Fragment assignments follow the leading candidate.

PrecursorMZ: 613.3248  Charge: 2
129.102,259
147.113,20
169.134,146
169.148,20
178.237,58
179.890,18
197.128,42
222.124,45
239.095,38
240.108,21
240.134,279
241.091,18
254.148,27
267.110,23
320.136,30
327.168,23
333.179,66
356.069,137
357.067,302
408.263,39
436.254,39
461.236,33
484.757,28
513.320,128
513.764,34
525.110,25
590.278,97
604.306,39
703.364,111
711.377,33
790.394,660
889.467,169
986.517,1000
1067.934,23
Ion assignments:
* 147.113 = y1
* 333.179 = y3
* 461.236 = y4
* 590.278 = y5
* 703.364 = y6
* 790.394 = y7
* 889.467 = y8
* 986.517 = y9
* 240.134 = b2
* 436.254 = b4
* 129.102 = y1-H2O
* 484.757 = y9-H2O 2+
* 222.124 = b2-H2O
* 408.263 = a4
* 169.134 = internal PV-CO
* 197.128 = internal PV
Shortlist:
#1 (pyro)-QKPVSLEQGEK (99%)
Chemical formula: C53H88N14O19 | Calculated monoisotopic mass: 1224.6350 Da | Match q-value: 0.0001 | Order not fixed by the main ion series: Q1-K2, G9-E10

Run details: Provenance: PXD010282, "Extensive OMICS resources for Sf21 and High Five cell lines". The study's record names Spodoptera frugiperda and Trichoplusia ni. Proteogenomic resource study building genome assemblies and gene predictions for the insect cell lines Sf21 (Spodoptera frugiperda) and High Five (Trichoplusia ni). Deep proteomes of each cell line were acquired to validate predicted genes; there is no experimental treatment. Sample conditions: strain: High Five; material: cells; extract: tryptic peptides, high pH reversed-phase prefractionated; method: MaxQuant Andromeda peak list, HCD FTMS. The digest was prepared with trypsin. Multiply charged fragments may be listed at their singly charged m/z, since the data were charge-deconvoluted.